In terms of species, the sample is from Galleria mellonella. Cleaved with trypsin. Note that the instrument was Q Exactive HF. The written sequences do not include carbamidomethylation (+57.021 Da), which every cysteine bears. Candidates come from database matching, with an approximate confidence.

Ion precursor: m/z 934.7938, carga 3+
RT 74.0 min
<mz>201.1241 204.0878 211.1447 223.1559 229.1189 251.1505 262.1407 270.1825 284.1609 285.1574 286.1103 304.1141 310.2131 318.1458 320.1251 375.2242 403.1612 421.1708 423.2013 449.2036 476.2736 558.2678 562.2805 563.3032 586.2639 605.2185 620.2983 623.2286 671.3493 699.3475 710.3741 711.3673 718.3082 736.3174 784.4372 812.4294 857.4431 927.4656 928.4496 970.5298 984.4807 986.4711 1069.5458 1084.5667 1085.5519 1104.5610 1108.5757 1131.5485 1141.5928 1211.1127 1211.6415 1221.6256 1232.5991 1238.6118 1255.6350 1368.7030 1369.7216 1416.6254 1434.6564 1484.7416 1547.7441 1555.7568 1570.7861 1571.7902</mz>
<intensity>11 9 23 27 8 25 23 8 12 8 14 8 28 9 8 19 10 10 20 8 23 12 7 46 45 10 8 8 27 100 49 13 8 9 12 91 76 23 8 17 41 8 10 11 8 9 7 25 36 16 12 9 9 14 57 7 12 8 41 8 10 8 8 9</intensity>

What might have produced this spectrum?
HIGDYIIN(+0.98)GFTSDINGNIFFSTLDK 0.99

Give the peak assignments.
262.1407 y2; 375.2242 y3; 476.2736 y4; 563.3032 y5; 710.3741 y6; 857.4431 y7; 970.5298 y8; 1084.5667 y9; 1141.5928 y10; 1255.6350 y11; 1570.7861 y14; 251.1505 b2; 423.2013 b4; 586.2639 b5; 699.3475 b6; 812.4294 b7; 927.4656 b8; 984.4807 b9; 1131.5485 b10; 1232.5991 b11; 1434.6564 b13; 1547.7441 b14; 1238.6118 y11-NH3; 223.1559 a2; 558.2678 a5; 671.3493 a6; 784.4372 a7; 201.1241 internal IN(+0.98)-CO; 229.1189 internal IN(+0.98); 285.1574 internal ING; 304.1141 internal TSD; 320.1251 internal N(+0.98)GF; 421.1708 internal N(+0.98)GFT; 449.2036 internal IGDY; 1571.7902 y14 13C

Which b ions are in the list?
b2, b4, b5, b6, b7, b8, b9, b10, b11, b13 and b14.

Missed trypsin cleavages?
Zero.